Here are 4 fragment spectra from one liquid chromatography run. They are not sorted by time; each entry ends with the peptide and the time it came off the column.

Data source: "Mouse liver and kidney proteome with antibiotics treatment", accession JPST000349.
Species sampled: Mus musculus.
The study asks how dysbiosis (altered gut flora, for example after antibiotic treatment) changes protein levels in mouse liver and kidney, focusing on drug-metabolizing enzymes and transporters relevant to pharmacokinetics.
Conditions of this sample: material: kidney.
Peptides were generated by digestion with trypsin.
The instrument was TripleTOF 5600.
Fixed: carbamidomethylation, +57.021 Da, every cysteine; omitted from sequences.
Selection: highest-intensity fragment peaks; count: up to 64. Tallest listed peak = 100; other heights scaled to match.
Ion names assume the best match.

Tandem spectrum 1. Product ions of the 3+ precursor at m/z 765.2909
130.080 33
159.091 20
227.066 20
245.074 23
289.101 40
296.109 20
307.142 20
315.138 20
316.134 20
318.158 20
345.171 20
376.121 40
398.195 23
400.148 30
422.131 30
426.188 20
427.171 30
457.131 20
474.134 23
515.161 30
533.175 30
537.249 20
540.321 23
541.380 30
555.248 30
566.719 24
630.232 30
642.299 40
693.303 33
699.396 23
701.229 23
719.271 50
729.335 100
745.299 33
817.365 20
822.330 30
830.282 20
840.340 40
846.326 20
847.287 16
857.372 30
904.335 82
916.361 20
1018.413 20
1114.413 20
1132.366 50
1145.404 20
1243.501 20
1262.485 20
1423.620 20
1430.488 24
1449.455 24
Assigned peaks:
ion	m/z
y2	307.14
y4	555.25
y5	642.30
y6	729.34
y7	857.37
y9++	566.72
b2	245.07
b4	533.18
b6	847.29
y4-H2O	537.25
y7-NH3	840.34
y9-H2O	1114.41
b2-H2O	227.07
b4-H2O	515.16
b6-NH3	830.28
b8-NH3	1145.40
imm W	159.09
Ranking:
* EDCQQWWEDCQSSFTCK (confidence 99%)
Elution time: 51.7 minutes

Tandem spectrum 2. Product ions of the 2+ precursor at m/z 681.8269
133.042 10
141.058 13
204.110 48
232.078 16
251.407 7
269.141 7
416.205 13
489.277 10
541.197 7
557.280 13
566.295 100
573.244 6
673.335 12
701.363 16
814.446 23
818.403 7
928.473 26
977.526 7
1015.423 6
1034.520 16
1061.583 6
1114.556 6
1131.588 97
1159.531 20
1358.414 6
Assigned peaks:
ion	m/z
y6	701.36
y7	814.45
y8	977.53
y9	1034.52
y10	1131.59
y10++	566.30
b2	232.08
b7	818.40
b10	1159.53
y10-NH3	1114.56
a1	133.04
Ranking:
* CAPGYIREPDGK (confidence 99%)
Elution time: 20.5 minutes

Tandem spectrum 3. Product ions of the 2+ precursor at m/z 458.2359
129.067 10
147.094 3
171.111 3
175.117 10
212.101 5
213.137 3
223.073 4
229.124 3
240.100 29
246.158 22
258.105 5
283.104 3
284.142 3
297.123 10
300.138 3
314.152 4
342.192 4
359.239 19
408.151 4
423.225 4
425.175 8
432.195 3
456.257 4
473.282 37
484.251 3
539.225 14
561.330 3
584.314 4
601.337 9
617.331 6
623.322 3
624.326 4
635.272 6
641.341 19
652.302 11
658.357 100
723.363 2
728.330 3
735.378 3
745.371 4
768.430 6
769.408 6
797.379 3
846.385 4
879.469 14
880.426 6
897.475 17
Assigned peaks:
ion	m/z
y1	175.12
y2	246.16
y3	359.24
y4	473.28
y5	601.34
y6	658.36
b2	258.11
y2-NH3	229.12
y4-NH3	456.26
y5-NH3	584.31
y6-NH3	641.34
b2-H2O	240.10
b3-H2O	297.12
b4-H2O	425.18
b5-H2O	539.23
b6-H2O	652.30
Ranking:
* EQGQNLAR (confidence 99%)
Elution time: 11.6 minutes

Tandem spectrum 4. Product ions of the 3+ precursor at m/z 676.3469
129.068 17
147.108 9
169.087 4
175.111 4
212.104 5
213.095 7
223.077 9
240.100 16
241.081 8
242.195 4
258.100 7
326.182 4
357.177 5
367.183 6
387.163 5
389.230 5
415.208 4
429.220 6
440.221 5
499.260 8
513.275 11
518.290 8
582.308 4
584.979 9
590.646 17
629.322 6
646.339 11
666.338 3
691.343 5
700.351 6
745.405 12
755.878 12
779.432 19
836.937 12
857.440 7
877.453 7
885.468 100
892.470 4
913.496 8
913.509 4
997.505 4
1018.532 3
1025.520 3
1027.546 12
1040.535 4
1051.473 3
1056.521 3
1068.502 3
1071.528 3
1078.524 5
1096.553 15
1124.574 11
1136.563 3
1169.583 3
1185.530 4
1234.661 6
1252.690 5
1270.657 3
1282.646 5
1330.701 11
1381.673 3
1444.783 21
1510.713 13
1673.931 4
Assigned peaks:
ion	m/z
y4	518.29
y5	646.34
y6	745.41
y8	913.50
y9	1027.55
y11	1330.70
y13++	779.43
y14++	836.94
y15++	885.47
y15+++	590.65
b12	1381.67
b12++	691.34
y5-NH3	629.32
b2-H2O	240.10
b2-NH3	241.08
internal NP	212.10
internal VQE	357.18
Ranking:
* EQPDLNFRNPAVQEEIK (confidence 99%)
Elution time: 41.3 minutes